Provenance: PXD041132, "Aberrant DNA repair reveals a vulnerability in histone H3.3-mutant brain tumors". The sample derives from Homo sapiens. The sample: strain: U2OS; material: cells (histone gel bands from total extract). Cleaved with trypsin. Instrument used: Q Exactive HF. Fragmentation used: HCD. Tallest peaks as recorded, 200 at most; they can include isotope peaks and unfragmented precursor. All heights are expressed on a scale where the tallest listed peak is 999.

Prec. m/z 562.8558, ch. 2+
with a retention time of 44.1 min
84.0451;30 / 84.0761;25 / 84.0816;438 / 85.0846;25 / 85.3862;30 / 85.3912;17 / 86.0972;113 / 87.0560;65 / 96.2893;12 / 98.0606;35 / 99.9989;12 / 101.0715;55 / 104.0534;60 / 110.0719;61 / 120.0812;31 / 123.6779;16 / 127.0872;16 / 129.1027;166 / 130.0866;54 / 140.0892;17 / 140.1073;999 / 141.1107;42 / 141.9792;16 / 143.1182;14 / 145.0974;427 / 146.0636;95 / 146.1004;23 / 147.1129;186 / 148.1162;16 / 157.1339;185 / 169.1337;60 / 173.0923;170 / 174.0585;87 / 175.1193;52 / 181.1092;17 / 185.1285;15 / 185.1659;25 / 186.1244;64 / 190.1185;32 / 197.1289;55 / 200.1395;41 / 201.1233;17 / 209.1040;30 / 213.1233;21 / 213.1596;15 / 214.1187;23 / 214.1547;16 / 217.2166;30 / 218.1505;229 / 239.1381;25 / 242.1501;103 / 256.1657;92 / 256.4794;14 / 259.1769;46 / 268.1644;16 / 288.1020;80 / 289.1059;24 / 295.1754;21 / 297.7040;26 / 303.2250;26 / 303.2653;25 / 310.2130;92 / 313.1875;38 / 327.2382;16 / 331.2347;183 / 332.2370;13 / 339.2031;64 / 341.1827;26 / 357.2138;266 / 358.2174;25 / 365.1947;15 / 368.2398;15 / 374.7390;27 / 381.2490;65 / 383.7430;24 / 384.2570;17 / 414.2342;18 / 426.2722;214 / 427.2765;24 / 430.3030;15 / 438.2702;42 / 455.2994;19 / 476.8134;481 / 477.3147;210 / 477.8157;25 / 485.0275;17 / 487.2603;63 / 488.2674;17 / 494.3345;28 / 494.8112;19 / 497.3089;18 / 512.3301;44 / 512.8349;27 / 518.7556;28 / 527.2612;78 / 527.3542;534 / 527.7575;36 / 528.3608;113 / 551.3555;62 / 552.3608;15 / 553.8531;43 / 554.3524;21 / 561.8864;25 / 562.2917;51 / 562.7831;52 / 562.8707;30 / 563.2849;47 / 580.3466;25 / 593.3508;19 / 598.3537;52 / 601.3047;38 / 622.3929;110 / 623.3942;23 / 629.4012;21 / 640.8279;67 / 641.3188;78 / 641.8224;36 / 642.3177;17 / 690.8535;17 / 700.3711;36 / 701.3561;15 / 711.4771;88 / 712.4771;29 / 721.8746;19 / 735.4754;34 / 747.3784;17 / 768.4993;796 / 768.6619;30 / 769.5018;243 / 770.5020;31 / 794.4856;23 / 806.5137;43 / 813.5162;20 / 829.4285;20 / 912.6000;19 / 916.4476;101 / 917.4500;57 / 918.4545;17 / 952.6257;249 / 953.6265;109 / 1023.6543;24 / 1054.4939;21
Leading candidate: TAK[Propionyl]GK[Propionyl]PVLAK 0.90
Bond coverage: 9 of 9; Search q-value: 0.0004; Protein: L-aminoadipate-semialdehyde dehydrogenase-phosphopantetheinyl transferase (AASDHPPT, Q9NRN7); Residues: 87-96; Protein's organism: Homo sapiens
Peak labels:
  768.4993 y(7)
  527.3542 y(5)
  476.8134 y(8)(2+)
  84.0816 K-NH3 immonium
  145.0974 a(2)
  357.2138 b(3)
  952.6257 y(8)
  769.5018 y(7) M+1
  218.1505 y(2)
  426.2722 internal K[Propionyl]GK[Propionyl]
  477.3147 y(8)(2+) M+1
  147.1129 y(1)
  157.1339 internal LA-CO
  331.2347 y(3)
  173.0923 b(2)
  129.1027 y(1)-H2O
  86.0972 L/I immonium
  528.3608 y(5) M+1
  953.6265 y(8) M+1
  242.1501 internal K[Propionyl]G
  256.1657 internal AK[Propionyl]
  310.2130 internal PVL
  711.4771 y(6)
  381.2490 internal K[Propionyl]PV
  339.2031 b(3)-H2O
  169.1337 internal PV-CO
  197.1289 internal PV
  130.0866 y(1)-NH3
  598.3537 b(5)
  512.3301 y(9)(2+)
  553.8531 p-H2O(2+)
  438.2702 internal GK[Propionyl]PV
  200.1395 y(2)-H2O
  313.1875 internal AK[Propionyl]G
  770.5020 y(7) M+2
  712.4771 y(6) M+1
  494.3345 internal K[Propionyl]PVL
  512.8349 y(9)(2+) M+1
  85.0846 K-NH3 immonium M+1
  358.2174 b(3) M+1
  580.3466 b(5)-H2O
  477.8157 y(8)(2+) M+2
  185.1659 internal VL-CO
  1023.6543 y(9)
  427.2765 internal K[Propionyl]GK[Propionyl] M+1
  794.4856 b(7)
  146.1004 a(2) M+1
  554.3524 p-H2O(2+) M+1
  414.2342 b(4)
  497.3089 internal AK[Propionyl]GK[Propionyl]
  201.1233 y(2)-NH3
  148.1162 y(1) M+1
  214.1547 internal K[Propionyl]G-CO
  430.3030 y(4)
  185.1285 internal LA
  213.1596 internal VL
  332.2370 y(3) M+1